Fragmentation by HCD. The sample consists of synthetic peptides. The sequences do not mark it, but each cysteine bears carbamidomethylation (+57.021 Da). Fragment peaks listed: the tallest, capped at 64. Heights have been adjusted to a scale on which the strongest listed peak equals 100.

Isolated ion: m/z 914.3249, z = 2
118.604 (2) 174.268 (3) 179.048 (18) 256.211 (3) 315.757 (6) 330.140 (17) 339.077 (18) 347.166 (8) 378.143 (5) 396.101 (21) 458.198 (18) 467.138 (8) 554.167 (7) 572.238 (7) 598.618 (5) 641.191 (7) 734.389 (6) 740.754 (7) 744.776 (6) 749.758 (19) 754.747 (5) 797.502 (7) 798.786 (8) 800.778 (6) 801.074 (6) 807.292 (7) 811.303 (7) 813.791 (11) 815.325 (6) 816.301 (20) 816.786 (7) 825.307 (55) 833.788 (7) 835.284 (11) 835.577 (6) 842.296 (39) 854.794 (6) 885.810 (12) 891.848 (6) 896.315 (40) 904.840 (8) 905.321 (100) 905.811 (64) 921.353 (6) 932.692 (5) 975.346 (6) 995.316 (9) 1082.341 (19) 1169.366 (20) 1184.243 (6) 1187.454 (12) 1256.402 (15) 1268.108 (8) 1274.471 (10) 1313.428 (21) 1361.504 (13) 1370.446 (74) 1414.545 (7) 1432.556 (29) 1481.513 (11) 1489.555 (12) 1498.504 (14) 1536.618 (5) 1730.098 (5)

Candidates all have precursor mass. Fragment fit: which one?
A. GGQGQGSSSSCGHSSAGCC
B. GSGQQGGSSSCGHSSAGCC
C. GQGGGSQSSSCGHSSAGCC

Answer: B
b and y ions matched: 19 for A, 27 for B and 19 for C.

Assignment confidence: very strong
Explained peaks:
y1	179.05
b4	330.14
y2	339.08
y3	396.10
b5	458.20
y4	467.14
y5	554.17
b7	572.24
y6	641.19
y15-H2O++	740.75
y15++	749.76
y16++	813.79
b10-H2O	815.33
b10-NH3	816.30
b18-NH3++	816.79
b18++	825.31
y17-NH3++	833.79
y8	835.28
y17++	842.30
y18++	885.81
precursor-H2O++	905.32
precursor-NH3++	905.81
b11-H2O	975.35
y9	995.32
y10	1082.34
y11	1169.37
b13	1187.45
y12	1256.40
b14	1274.47
y13	1313.43
b15	1361.50
y14	1370.45
b16-H2O	1414.55
b16	1432.56
b17	1489.56
y15	1498.50